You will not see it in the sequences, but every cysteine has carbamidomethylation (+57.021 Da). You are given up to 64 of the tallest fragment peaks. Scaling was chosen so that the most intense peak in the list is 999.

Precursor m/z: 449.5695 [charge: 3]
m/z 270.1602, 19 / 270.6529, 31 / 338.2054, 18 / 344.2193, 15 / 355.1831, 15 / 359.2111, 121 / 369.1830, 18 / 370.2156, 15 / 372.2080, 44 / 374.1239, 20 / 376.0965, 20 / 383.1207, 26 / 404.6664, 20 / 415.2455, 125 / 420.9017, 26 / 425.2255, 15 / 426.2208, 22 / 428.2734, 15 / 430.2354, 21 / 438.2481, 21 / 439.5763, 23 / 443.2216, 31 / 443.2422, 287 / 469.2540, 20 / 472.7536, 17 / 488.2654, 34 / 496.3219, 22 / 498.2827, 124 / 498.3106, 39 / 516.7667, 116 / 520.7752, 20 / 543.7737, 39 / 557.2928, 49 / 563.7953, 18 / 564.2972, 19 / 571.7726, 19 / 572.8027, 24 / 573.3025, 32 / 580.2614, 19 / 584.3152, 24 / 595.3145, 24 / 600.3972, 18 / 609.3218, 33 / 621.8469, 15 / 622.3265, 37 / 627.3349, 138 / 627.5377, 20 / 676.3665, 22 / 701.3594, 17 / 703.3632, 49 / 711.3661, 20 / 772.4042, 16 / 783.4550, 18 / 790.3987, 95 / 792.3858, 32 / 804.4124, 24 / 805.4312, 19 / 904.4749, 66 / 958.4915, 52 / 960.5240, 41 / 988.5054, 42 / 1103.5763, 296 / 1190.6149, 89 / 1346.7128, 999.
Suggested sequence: SRAGAPYERPSR
Match probability: 99%
Modifications: none | Formula: C56H91N21O18 | Precursor mass error: +1.2 ppm | Matched intensity: 71% | Bond coverage: 7 of 11 | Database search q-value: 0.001 | Residues whose order the peaks leave open: S1-R2, E8-R9, P10-R12
Fragment ions:
b(6)^2	270.6529
y(3)	359.2111
b(4)	372.2080
a(5)	415.2455
b(5)-18	425.2255
b(5)-17	426.2208
b(5)	443.2422
y(8)^2	488.2654
y(4)-17	498.2827
y(9)^2	516.7667
y(10)-17^2	543.7737
y(5)-17	627.3349
b(7)	703.3632
y(6)-17	790.3987
y(7)	904.4749
y(8)-17	958.4915
b(9)	988.5054
y(10)	1103.5763
prec	1346.7128

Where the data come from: Species of origin: Arabidopsis thaliana. Conditions of this sample: material: seedlings; time: 10 days; extract: anti-GFP immunoprecipitation. For digestion, trypsin was used. For these measurements the instrument was timsTOF Pro and fragmentation was done by CID.